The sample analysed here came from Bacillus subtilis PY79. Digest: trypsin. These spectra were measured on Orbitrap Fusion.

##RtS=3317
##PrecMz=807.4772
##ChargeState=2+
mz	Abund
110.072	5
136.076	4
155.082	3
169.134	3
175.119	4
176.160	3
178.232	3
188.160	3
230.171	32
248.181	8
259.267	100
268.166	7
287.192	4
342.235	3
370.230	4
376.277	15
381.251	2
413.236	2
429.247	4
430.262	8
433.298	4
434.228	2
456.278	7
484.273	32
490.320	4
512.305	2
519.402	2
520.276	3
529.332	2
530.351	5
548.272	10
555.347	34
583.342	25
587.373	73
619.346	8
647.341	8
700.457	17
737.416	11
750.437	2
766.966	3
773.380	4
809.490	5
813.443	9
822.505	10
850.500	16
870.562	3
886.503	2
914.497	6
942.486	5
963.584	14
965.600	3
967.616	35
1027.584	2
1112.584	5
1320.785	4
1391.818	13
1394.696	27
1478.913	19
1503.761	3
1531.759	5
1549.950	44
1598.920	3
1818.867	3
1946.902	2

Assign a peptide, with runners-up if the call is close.
[TMT6plex]-GM[Oxidation]NVPGILPNK[TMT6plex]
How sure: 0.99

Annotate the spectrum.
{"y1": 376.277, "y2": 490.320, "y3": 587.373, "y4": 700.457, "y6": 870.562, "y7": 967.616, "b1": 287.192, "b2": 434.228, "b3": 548.272, "b4": 647.341, "b7": 914.497, "b8": 1027.584, "b2-CH4SO": 370.230, "b3-CH4SO": 484.273, "b4-CH4SO": 583.342, "b6-CH4SO": 737.416, "b7-CH4SO": 850.500, "b8-CH4SO": 963.584, "a3": 520.276, "a4": 619.346, "a7": 886.503, "int PGI": 268.166, "int PGIL": 381.251, "intact tag": 230.171}

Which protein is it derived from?
Spore coat protein I (cotI, O34656), residues 95 to 105.

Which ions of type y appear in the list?
y1, y2, y3, y4, y6 and y7.

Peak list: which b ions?
b1, b2, b3, b4, b7 and b8.